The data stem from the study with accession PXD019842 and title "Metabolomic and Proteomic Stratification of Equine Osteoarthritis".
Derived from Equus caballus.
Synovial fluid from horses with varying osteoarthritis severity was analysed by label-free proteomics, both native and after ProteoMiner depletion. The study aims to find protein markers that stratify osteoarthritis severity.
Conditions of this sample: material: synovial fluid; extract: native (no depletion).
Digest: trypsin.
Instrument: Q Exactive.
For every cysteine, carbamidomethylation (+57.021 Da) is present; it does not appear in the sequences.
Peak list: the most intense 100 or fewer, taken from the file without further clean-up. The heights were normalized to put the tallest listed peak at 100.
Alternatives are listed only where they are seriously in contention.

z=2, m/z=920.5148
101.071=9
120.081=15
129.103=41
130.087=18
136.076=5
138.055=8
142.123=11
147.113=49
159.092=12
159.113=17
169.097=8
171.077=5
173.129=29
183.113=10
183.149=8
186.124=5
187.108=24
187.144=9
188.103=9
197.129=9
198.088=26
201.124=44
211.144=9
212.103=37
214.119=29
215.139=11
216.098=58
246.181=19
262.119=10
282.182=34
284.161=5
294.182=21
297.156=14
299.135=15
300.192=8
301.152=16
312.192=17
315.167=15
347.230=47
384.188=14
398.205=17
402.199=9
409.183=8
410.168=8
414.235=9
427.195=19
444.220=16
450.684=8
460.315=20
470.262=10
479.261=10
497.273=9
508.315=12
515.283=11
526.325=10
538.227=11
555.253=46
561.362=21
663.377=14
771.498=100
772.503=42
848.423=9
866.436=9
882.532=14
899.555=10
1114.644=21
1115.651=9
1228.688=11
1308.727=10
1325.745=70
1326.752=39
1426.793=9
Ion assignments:
m/z 101.071: Q immonium
m/z 129.103: y1-18
m/z 130.087: y1-17
m/z 147.113: y1
m/z 159.113: internal SV-28
m/z 169.097: internal SV-18
m/z 173.129: a2
m/z 183.113: b2-18
m/z 183.149: internal PL-28
m/z 186.124: internal VN-28
m/z 187.108: internal SV
m/z 187.144: internal LT-28
m/z 188.103: internal NT-28
m/z 197.129: internal LT-18
m/z 198.088: internal NT-18
m/z 201.124: b2
m/z 211.144: internal PL
m/z 212.103: internal PN
m/z 214.119: internal VN
m/z 215.139: internal LT
m/z 216.098: internal NT
m/z 246.181: y2
m/z 282.182: b3-18
m/z 294.182: internal PLT-18
m/z 297.156: internal VNT-18
m/z 299.135: internal PNS
m/z 300.192: b3
m/z 301.152: internal SVN
m/z 312.192: internal PLT
m/z 315.167: internal VNT
m/z 347.230: y3
m/z 402.199: internal SVNT
m/z 414.235: b4
m/z 427.195: internal NTPN
m/z 460.315: y4
m/z 497.273: b5-18
m/z 515.283: b5
m/z 526.325: internal PLTIT
m/z 555.253: internal PNSQQ
m/z 561.362: y5
m/z 663.377: y12^2+
m/z 771.498: y7
m/z 772.503: y7 iso1
m/z 882.532: y8-17
m/z 899.555: y8
m/z 1114.644: y10
m/z 1115.651: y10 iso1
m/z 1228.688: y11
m/z 1308.727: y12-17
m/z 1325.745: y12
m/z 1326.752: y12 iso1
m/z 1426.793: y13
Proposed peptide: LSVNTPNSQQPLTITVK
Estimated confidence: 0.99
Elemental formula: C80H138N22O27
Theoretical neutral mass: 1839.0102 Da
Mass error: +2.6 ppm
From protein: Complement C3 (C3, A0A9L0SDT3)
Location: 407-423
Organism: Equus caballus
Observed mass: 1839.015 Da